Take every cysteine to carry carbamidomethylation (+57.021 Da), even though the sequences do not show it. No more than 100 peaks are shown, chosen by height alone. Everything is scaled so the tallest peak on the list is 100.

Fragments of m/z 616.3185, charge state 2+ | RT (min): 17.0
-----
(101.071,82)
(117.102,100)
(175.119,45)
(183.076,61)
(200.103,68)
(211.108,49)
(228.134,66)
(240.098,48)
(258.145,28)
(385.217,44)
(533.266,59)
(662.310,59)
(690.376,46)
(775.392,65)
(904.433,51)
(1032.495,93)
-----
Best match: AQKELEEQTR
ID confidence: 99%
PTMs: none
Calculated mass: 1230.6204 Da
Explained intensity: 54%
Cleavages seen: 6 of 9
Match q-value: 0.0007
Protein match: Radixin (RDX, A0A3Q2HBH2)
Position in protein: 361-370
Neutral mass: 1230.622 Da
Peak assignments: 101.071: imm Q | 175.119: y1 | 183.076: b2-NH3 | 200.103: b2 | 258.145: internal KE | 533.266: y4 | 662.310: y5 | 775.392: y6 | 904.433: y7

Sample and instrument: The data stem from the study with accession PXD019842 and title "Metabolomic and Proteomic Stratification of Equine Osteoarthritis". The sample was prepared from Equus caballus. Synovial fluid from horses with varying osteoarthritis severity was analysed by label-free proteomics, both native and after ProteoMiner depletion. The study aims to find protein markers that stratify osteoarthritis severity. Conditions of this sample: material: synovial fluid; extract: ProteoMiner depleted. Protein digestion was performed with trypsin. Instrument | Q Exactive.